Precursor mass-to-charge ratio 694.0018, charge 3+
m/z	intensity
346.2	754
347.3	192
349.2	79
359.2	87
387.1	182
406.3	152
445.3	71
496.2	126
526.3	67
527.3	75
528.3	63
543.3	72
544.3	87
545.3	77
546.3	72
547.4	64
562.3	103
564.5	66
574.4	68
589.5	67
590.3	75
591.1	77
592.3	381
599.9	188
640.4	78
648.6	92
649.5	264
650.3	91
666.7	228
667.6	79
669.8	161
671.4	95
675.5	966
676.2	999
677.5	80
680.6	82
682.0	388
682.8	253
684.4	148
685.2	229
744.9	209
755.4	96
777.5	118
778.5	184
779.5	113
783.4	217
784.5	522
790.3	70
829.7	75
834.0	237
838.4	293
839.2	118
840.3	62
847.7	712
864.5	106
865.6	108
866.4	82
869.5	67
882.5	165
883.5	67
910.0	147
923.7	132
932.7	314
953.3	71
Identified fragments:
- y3, 349.2
- b4, 387.1
- y4, 406.3
- a6, 543.3
- y10++, 564.5
- y6-H2O, 574.4
- y6, 592.3
- y11++, 599.9
- y12++, 649.5
- b7, 684.4
- b14++, 744.9
- y7 or y14++, 755.4
- b8, 783.4
- b16++ or y16-H2O++, 838.4
- y16++, 847.7
- b9-H2O, 864.5
- y8, 869.5
- b9, 882.5
- b9 iso1, 883.5
- b18++, 910.0
- y18++, 932.7
Match: SEGIPSIVVAEENYGEGSSR
How sure: firm, 99%
Mods: none | Calculated monoisotopic mass: 2078.9756 Da | Mass error: +3.8 ppm | Share of listed intensity explained: 34% | Bond coverage: 11 of 19 | Measured neutral mass: 2078.984 Da

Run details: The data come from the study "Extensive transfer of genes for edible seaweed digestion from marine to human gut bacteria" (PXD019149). The sample was sourced from Bacteroides thetaiotaomicron. Proteins were proteolysed with trypsin. Data acquired on LTQ Orbitrap Classic. Low-resolution MS/MS; allow 0.5 m/z on fragment masses.